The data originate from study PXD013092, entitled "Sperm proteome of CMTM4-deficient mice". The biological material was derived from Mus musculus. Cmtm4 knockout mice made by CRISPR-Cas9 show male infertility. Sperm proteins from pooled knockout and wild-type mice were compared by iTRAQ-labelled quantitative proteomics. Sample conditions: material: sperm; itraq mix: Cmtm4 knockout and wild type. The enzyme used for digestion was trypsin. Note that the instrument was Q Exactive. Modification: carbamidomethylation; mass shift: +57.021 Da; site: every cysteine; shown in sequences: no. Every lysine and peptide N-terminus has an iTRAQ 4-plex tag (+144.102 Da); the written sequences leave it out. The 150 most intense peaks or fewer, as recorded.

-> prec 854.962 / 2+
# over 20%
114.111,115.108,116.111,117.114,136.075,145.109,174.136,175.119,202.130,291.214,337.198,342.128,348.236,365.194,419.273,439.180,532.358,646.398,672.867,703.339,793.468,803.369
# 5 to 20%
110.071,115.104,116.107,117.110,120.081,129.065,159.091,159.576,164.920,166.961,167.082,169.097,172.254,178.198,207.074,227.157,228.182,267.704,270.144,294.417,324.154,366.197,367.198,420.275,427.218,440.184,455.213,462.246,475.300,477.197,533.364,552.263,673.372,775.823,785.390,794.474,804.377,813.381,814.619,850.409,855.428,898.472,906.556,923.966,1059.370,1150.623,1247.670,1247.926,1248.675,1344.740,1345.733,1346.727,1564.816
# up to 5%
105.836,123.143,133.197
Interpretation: GYPPEDIFNLAGK
Reliability: very strong
Chemical formula: C74[13C]6H121N17[15N]2O22; Theoretical neutral mass: 1707.9076 Da; Intensity explained: 77%; Backbone bonds with an ion: 11 of 12; Protein match: N-acetylneuraminate-9-phosphate synthase (Nans, Q99J77); Protein's organism: Mus musculus; Residues the ladder does not order: E5-D6
Explained peaks: 116.111 is tag reporter | 117.114 is tag reporter | 115.108 is tag reporter | 114.111 is tag reporter | 202.130 is b1 | 348.236 is y2 | 365.194 is b2 | 439.180 is internal PPED | 337.198 is a2 | 793.468 is y6 | 342.128 is internal PED | 419.273 is y3 | 291.214 is y1 | 646.398 is y5 | 532.358 is y4 | 136.075 is imm. Y | 803.369 is b6 | 672.867 is y11^2+ | 145.109 is intact tag | 174.136 is a1 | 1247.670 is y10 | 120.081 is imm. F | 366.197 is b2 13C | 906.556 is y7 | 1345.733 is y11 13C | 1344.740 is y11 | 673.372 is y11^2+ 13C | 794.474 is y6 13C | 1248.675 is y10 13C | 1346.727 is y11 13C2 | 117.110 is tag reporter | 440.184 is internal PPED 13C | 420.275 is y3 13C | 455.213 is internal PEDI | 1150.623 is y9 | 462.246 is b3 | 116.107 is tag reporter | 804.377 is b6 13C | 533.364 is y4 13C | 552.263 is internal PPEDI | 324.154 is internal PPE | 115.104 is tag reporter | 129.065 is internal AG